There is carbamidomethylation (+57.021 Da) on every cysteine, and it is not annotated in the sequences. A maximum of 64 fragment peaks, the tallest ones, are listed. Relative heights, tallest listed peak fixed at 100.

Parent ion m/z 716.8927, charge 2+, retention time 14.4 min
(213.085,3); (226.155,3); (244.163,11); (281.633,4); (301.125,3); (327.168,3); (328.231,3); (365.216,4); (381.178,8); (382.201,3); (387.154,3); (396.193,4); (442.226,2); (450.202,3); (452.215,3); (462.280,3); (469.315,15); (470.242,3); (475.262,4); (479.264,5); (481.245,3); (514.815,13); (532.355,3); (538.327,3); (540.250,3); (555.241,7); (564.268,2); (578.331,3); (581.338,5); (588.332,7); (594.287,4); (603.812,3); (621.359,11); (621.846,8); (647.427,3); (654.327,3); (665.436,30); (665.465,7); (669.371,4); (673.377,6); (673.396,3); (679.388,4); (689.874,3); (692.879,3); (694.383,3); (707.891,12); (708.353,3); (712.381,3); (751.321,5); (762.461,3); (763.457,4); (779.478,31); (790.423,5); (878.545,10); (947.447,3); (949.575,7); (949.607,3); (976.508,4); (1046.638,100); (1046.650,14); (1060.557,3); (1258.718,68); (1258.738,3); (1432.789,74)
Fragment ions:
1046.638 → y10
1432.789 → precursor
1258.718 → y12
779.478 → y7
665.436 → y6
469.315 → y4
707.891 → precursor-H2O++
244.163 → y2
878.545 → y8
381.178 → PDPA internal
555.241 → b6
949.575 → y9
673.377 → y13++
479.264 → PAVNP internal
751.321 → b8-NH3
581.338 → y11++
594.287 → PDPAVN internal
213.085 → PD internal
947.447 → b10-NH3
226.155 → y2-H2O
387.154 → b4
578.331 → PAVNPV internal
Candidates, best first:
1) SSPDPAVNPVPKPK: 0.99
Formula: C64H105N17O20
Theoretical neutral mass: 1431.7722 Da
Precursor error: -0.9 ppm
Matched intensity: 70%
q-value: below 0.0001
From protein: DENN domain-containing protein 2B (Dennd2b, Q924W7)
Location: 375-388
Species: Mus musculus
Order not fixed by the main ion series: P9-V10, P11-K12, P13-K14

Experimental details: The sample under study is from Mus musculus. Proteins interacting with YBX1 were immunoprecipitated from total lysate of mouse bone marrow myeloma cells using a YBX1 antibody and identified by mass spectrometry. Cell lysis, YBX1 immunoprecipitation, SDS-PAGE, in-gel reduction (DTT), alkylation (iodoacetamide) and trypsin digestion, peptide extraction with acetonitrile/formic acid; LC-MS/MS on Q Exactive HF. Recorded for this sample: material: bone marrow myeloma cells; treatment: immunoprecipitation with anti-YBX1 antibody; extract: YBX1 immunoprecipitate, in-gel trypsin digest. The protein sample was treated with trypsin for digestion. MS instrument: Q Exactive HF | fragmentation: CID.